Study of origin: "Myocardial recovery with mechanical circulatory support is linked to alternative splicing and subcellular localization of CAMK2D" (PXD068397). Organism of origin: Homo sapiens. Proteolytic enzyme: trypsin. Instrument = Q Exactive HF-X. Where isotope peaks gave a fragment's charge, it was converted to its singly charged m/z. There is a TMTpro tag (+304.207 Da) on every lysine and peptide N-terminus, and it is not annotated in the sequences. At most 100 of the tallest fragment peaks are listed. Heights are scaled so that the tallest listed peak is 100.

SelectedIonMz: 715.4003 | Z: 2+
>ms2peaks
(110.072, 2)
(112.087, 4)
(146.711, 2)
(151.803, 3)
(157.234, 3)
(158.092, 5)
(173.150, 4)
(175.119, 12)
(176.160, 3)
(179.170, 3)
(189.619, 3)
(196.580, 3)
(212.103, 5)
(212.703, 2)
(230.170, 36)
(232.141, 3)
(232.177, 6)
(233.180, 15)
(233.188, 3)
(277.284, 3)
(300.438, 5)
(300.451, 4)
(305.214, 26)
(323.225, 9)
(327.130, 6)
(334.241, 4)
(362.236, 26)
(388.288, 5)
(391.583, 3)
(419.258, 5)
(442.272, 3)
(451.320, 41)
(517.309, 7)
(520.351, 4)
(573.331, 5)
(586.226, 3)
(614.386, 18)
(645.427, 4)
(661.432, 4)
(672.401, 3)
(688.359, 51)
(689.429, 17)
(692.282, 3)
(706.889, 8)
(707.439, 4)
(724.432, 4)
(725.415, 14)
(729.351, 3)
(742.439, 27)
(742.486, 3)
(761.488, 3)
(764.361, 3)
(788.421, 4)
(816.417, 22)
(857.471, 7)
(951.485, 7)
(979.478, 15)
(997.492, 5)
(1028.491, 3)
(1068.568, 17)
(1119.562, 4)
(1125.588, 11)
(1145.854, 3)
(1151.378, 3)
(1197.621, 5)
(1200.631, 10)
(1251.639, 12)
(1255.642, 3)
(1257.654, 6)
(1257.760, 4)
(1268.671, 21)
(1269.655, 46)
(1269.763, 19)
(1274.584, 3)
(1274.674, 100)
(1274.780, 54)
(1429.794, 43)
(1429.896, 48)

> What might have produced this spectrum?
GPNDQYK (0.95)

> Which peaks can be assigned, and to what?
| m/z | ion |
|---|---|
| 305.214 | cleaved tag |
| 327.130 | PND internal |
| 334.241 | a(1) |
| 362.236 | b(1) |
| 451.320 | y(1) |
| 573.331 | b(3) |
| 614.386 | y(2) |
| 688.359 | b(4) |
| 706.889 | parent-NH3++ |
| 724.432 | y(3)-H2O |
| 725.415 | y(3)-NH3 |
| 742.439 | y(3) |
| 788.421 | a(5) |
| 816.417 | b(5) |
| 857.471 | y(4) |
| 951.485 | a(6) |
| 979.478 | b(6) |
| 1068.568 | y(6) |
| 1429.794 | parent |

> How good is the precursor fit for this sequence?
Calc. m/z 715.4002, error +0.2 ppm.

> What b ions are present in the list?
b1, b3, b4, b5 and b6.

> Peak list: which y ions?
y1, y2, y3, y4 and y6.